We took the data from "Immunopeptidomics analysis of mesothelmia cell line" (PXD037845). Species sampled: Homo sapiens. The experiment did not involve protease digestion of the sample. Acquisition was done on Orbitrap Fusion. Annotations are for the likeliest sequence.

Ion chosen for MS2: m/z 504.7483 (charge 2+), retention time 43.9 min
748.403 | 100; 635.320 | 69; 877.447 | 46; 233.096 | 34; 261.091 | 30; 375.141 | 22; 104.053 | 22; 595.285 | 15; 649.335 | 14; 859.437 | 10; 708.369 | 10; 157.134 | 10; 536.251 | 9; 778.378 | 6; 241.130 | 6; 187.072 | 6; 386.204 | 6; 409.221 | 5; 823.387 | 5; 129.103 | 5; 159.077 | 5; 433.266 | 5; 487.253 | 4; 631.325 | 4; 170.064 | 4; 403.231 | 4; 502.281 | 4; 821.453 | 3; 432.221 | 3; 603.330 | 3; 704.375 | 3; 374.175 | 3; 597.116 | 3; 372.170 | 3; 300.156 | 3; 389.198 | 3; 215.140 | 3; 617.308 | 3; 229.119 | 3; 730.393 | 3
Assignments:
mz,ion
403.231,y3 +REV
635.320,y5 +MT
748.403,y6 +I
877.447,y7 +E
261.091,b2 +ME
374.175,b3 +I
229.119,y2-H2O
386.204,y3-NH3
487.253,y4-NH3
617.308,y5-H2O
730.393,y6-H2O
859.437,y7-H2O
233.096,a2
389.198,int MTR
502.281,int IMTR
104.053,immonium M
Peptide call: MEIMTREV
Probability correct: 98%
Not ruled out: n/a
Modifications: none | Elemental formula: C41H73N11O14S2 | Error: +4.0 ppm | Bonds covered: 4 of 7 | Protein match: Small ribosomal subunit protein eS1 (RPS3A, P61247) | Taxon: Homo sapiens | Observed mass: 1007.482 Da